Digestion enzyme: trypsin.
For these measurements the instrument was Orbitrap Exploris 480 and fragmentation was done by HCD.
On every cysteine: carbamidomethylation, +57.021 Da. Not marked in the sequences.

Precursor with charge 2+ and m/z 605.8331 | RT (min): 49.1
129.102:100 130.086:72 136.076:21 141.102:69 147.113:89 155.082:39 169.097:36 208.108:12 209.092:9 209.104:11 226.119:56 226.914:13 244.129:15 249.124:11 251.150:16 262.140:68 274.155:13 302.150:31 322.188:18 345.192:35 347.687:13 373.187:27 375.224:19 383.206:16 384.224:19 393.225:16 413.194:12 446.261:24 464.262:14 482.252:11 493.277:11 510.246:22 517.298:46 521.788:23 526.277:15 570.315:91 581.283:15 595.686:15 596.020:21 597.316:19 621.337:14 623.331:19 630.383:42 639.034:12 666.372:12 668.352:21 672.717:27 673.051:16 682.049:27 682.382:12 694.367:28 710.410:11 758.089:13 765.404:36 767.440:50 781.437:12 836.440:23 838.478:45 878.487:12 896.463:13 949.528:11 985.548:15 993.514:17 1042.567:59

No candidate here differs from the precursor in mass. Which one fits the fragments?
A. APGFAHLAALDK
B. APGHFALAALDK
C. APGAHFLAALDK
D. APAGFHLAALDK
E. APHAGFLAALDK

APGFAHLAALDK, listed as A.

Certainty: 99%
Ion assignments: 129.102 is y1-H2O, 570.315 is y11^2, 147.113 is y1, 130.086 is y1-NH3, 141.102 is a2, 262.140 is y2, 1042.567 is y10, 226.119 is b3, 767.440 is y7, 517.298 is y5, 838.478 is y8, 630.383 is y6, 155.082 is internal PG, 765.404 is b8, 169.097 is b2, 345.192 is a4, 302.150 is internal PGF, 694.367 is b7, 373.187 is b4, 446.261 is y4, 836.440 is b9, 521.788 is y10^2, 510.246 is internal PGFAH, 375.224 is y3, 384.224 is y7^2, 623.331 is internal PGFAHL, 597.316 is p-NH3^2, 322.188 is internal AHL, 383.206 is b8^2, 251.150 is internal HL, 393.225 is internal AHLA, 581.283 is b6, 985.548 is y9, 244.129 is y2-H2O, 347.687 is b7^2, 208.108 is b3-H2O, 666.372 is a7, 413.194 is internal GFAH, 209.104 is internal AH, 493.277 is y9^2, 949.528 is b10